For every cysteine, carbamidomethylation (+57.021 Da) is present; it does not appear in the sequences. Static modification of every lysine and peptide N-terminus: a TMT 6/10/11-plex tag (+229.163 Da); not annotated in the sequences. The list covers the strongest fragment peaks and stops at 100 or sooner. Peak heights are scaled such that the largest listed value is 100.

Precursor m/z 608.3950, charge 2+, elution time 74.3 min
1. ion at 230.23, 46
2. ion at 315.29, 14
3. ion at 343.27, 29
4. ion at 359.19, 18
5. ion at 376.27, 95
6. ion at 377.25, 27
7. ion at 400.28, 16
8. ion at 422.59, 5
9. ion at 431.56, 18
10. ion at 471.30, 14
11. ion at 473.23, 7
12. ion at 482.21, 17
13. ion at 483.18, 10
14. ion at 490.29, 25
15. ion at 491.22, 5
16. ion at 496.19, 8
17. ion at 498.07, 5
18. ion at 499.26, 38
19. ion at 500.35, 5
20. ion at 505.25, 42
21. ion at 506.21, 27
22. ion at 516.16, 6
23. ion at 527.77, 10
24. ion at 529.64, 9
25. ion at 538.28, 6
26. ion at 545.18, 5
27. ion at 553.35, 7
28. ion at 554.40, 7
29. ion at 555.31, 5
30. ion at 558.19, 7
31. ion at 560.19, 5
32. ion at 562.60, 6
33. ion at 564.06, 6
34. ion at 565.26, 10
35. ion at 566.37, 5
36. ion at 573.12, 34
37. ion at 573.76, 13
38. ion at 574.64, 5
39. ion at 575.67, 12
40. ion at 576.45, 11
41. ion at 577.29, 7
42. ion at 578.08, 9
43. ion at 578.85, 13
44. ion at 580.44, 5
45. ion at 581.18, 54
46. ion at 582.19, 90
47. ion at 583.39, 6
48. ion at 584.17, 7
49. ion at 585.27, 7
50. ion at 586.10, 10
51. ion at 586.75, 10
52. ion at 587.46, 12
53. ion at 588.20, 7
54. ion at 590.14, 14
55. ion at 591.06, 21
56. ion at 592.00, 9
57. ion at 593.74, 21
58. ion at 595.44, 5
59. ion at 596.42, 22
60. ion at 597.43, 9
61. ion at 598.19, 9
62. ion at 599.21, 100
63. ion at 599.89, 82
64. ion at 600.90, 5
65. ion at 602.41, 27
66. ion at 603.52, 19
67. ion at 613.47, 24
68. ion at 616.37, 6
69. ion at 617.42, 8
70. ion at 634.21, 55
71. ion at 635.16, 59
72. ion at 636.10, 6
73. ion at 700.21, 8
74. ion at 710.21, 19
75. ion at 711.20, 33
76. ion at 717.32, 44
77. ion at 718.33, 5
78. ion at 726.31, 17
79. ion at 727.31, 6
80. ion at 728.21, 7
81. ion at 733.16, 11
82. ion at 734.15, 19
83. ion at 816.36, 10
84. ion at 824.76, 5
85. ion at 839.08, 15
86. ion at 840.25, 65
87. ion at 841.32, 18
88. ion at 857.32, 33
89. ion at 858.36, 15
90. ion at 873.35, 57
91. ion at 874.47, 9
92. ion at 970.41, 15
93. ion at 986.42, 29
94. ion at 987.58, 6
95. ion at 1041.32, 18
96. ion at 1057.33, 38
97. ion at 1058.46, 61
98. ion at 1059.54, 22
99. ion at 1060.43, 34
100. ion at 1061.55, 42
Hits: {"LGVNLNK": 0.98}
Chemical formula: C49[13C]8H100N12[15N]2O14; Theoretical neutral mass: 1214.7753 Da; Mass error: +0.2 ppm; Intensity explained: 32%; Measured neutral mass: 1214.775 Da
Assigned peaks: 315.29: a1+ | 343.27: b1+ | 359.19: y1-NH3+ or y4++ | 376.27: y1+ | 377.25: y1+ isotope | 400.28: b2+ | 471.30: a3+ | 473.23: y2-NH3+ | 490.29: y2+ | 491.22: y2+ isotope | 499.26: b3+ | 500.35: b3+ isotope | 599.21: precursor-H2O++ | 613.47: b4+ | 717.32: y4+ | 718.33: y4+ isotope | 726.31: b5+ | 727.31: b5+ isotope | 816.36: y5+ | 840.25: b6+ | 841.32: b6+ isotope | 873.35: y6+ | 874.47: y6+ isotope

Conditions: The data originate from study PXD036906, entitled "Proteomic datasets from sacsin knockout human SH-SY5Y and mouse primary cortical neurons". In terms of species, the sample is from Mus musculus. Proteolysis was carried out with trypsin. Fragmentation method: CID. MS2 resolution: low (0.5 m/z tolerance).